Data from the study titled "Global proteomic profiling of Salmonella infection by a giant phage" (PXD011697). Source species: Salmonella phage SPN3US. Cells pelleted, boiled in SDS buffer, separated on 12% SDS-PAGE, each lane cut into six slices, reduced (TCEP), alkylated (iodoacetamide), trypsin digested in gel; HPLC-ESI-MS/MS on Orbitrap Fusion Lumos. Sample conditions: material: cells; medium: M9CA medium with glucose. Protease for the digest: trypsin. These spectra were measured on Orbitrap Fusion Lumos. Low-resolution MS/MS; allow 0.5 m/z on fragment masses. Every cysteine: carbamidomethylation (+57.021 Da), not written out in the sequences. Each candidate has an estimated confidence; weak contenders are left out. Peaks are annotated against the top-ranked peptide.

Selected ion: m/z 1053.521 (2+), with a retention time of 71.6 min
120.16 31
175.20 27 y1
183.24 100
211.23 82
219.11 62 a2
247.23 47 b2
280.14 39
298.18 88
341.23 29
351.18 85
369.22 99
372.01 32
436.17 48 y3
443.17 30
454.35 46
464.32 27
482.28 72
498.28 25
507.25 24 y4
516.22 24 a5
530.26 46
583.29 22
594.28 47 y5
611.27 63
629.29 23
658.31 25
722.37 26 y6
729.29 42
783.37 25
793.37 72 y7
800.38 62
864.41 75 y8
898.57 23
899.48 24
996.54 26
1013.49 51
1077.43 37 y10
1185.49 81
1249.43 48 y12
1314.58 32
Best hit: FVPLSALEGDNVAAQSANM(+15.99)R
Confidence in the match: confident
PTMs: oxidation on M19
Formula: C89H144N26O31S
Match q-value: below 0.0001
Residues the ladder does not order: F1-V2, P3-E8, G9-D10, N11-V12, N18-M19